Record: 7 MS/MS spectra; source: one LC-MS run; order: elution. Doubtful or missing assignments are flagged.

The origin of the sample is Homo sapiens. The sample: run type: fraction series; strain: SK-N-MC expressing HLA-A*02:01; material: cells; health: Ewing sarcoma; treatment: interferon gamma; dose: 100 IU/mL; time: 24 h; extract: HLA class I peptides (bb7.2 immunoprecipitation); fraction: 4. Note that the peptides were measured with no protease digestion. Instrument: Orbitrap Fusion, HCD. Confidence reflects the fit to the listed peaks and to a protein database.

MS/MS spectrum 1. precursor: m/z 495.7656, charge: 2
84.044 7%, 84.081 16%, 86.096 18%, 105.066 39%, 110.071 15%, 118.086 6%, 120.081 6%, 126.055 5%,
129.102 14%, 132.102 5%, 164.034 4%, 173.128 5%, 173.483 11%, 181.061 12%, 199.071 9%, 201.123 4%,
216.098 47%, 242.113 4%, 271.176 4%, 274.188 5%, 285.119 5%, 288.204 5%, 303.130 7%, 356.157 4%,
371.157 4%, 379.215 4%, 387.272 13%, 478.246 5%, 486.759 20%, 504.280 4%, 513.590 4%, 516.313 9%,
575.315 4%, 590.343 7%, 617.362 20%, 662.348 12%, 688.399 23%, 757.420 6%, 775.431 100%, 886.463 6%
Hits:
  SQSATEVRL: very strong
Formula: C40H71N13O16
Bond coverage: 7 of 8
Protein's organism: Homo sapiens
Order taken from the database: S1-Q2
Interpreted peaks:
84.044 Imm-E-18
86.096 Imm-L/I
132.102 y1
199.071 b2-17
216.098 b2
271.176 y2-17
285.119 b3-18
288.204 y2
303.130 b3
356.157 b4-18
379.215 y7-18^2
387.272 y3
486.759 prec-18^2
516.313 y4
617.362 y5
688.399 y6
757.420 y7-18
775.431 y7
886.463 y8-17

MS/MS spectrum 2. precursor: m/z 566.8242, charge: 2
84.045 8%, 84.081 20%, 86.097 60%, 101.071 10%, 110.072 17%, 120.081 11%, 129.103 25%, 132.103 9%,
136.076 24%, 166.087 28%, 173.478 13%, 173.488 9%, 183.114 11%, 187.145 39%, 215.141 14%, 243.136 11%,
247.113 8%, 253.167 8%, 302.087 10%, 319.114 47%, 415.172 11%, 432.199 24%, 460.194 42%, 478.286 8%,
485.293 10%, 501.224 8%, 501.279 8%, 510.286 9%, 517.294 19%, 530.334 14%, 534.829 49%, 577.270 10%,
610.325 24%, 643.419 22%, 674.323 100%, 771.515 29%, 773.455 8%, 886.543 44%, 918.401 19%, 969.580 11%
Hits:
  VM[Oxidation]DKLRLEI: very strong
Formula: C49H89N13O15S
Bond coverage: 6 of 8
Protein's organism: Homo sapiens
Order taken from the database: R6-E8
Interpreted peaks:
84.045 Imm-E-18
84.081 Imm-K-17
86.097 Imm-L/I
132.103 y1
183.114 b2-64
243.136 y2-18
247.113 b2
485.293 y8-64^2
501.279 b8^2
517.294 y8^2
530.334 y4
534.829 prec-64^2
643.419 y5
771.515 y6
886.543 y7
969.580 y8-64

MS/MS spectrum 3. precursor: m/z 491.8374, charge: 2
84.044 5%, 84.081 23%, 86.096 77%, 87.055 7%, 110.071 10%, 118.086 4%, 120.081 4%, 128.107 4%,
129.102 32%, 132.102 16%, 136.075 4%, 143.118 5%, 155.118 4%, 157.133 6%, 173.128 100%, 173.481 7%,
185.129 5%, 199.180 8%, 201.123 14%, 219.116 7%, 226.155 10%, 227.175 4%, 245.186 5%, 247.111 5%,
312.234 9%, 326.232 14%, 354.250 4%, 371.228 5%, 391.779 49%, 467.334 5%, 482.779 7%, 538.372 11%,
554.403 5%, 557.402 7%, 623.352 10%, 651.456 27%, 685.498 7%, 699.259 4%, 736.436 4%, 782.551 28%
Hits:
  SLPKKLALL: strong
Formula: C47H87N11O11
Bond coverage: 5 of 8
Order taken from the database: S1-L2, K5-A7
Interpreted peaks:
84.081 Imm-K-17
86.096 Imm-L/I
132.102 y1
157.133 internal LA-28
173.128 a2
185.129 internal LA
201.123 b2
226.155 internal PK
227.175 y2-18
245.186 y2
354.250 internal PKK
391.779 y7^2
467.334 internal LPKK
538.372 internal PKKLA
557.402 y5
651.456 internal PKKLAL
685.498 y6
782.551 y7

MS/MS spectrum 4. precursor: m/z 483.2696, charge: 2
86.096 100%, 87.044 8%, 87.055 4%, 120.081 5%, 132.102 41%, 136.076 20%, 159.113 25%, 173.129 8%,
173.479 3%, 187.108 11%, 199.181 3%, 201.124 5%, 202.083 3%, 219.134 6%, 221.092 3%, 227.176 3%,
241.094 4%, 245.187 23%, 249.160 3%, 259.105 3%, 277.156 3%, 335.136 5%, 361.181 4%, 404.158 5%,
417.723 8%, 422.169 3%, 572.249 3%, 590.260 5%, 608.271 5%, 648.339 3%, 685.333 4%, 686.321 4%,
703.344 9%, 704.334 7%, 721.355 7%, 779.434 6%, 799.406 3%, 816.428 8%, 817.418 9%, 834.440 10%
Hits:
  SVYGNSILI: moderate
Interpreted peaks:
86.096 Imm-L/I
87.055 Imm-N
132.102 y1
136.076 Imm-Y
159.113 a2
173.129 internal SI-28
187.108 b2
201.124 internal SI
202.083 internal NS
221.092 internal YG
227.176 y2-18
241.094 internal GNS-18
245.187 y2
259.105 internal GNS
335.136 internal YGN
422.169 internal YGNS
590.260 b6-18
608.271 b6
703.344 b7-18
704.334 b7-17
721.355 b7
779.434 y7
816.428 b8-18
817.418 b8-17
834.440 b8

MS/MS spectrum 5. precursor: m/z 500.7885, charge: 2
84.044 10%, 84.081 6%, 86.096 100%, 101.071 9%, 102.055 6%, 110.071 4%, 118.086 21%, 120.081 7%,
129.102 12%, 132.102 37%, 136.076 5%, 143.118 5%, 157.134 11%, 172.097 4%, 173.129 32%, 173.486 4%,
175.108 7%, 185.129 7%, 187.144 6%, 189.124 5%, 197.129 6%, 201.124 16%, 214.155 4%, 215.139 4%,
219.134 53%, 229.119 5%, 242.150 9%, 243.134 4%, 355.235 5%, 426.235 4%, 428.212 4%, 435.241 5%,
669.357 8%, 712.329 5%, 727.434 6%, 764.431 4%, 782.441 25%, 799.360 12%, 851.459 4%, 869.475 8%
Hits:
  QLLQEGISL: strong
Formula: C44H77N11O15
Bond coverage: 5 of 8
Protein's organism: Homo sapiens
Order taken from the database: Q1-L2, Q4-G6
Interpreted peaks:
84.044 Imm-E-18
86.096 Imm-L/I
101.071 a1
102.055 Imm-E
132.102 y1
201.124 y2-18
214.155 a2
219.134 y2
242.150 b2
355.235 b3
428.212 internal LQEG
669.357 b6
764.431 b7-18
782.441 b7
851.459 b8-18
869.475 b8

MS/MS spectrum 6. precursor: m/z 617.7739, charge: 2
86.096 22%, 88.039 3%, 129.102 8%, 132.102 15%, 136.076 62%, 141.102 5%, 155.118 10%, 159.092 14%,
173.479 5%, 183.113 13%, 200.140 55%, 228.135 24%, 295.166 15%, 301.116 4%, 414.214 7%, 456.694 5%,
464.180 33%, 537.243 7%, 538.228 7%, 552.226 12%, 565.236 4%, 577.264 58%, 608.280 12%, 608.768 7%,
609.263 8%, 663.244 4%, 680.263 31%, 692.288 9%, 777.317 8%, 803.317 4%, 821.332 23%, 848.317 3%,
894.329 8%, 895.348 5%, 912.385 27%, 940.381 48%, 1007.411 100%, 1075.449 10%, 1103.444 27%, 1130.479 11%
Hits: none found

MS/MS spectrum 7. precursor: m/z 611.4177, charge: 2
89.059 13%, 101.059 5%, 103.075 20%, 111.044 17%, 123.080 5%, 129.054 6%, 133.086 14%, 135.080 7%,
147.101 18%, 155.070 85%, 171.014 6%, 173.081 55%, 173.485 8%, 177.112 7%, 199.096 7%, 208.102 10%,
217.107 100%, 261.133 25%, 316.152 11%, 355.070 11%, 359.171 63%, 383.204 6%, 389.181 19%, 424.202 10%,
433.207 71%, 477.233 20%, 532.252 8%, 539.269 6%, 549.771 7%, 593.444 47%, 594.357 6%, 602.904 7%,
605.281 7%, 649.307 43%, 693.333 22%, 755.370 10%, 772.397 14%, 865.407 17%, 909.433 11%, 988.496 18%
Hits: no confident match